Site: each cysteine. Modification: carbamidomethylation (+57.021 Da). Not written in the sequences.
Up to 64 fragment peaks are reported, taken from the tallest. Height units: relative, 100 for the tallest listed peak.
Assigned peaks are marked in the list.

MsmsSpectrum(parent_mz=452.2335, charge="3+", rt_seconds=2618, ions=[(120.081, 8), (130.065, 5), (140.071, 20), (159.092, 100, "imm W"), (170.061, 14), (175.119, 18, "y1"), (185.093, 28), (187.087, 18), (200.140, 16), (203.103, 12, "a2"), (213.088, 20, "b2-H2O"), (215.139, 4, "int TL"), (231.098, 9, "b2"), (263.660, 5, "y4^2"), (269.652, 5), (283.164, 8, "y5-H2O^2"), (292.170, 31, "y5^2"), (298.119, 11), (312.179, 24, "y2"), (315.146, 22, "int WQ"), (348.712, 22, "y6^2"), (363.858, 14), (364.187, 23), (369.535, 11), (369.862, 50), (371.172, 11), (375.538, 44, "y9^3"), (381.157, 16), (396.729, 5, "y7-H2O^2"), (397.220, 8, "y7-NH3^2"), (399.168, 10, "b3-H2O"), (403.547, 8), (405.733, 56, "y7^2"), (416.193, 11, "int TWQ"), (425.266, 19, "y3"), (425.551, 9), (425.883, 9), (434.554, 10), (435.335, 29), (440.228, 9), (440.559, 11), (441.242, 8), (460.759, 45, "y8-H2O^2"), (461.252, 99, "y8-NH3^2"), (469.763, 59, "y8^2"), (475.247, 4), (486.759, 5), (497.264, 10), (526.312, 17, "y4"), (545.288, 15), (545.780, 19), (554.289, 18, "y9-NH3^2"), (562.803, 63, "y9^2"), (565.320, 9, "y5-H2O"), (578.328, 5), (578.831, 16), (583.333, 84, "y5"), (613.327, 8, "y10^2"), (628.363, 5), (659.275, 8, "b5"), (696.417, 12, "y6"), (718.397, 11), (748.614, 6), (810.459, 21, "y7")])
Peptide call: ETWQNLGTLHR
Match probability: 0.99
Also possible: none in contention
Chemical formula: C59H91N19O18
Calculated monoisotopic mass: 1353.6789 Da
Precursor error: -0.2 ppm
Matched intensity: 67%
Cleavages seen: 10 of 10
Order not shown by the fragments: none

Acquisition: The biological material was derived from Homo sapiens. Fragmentation by HCD.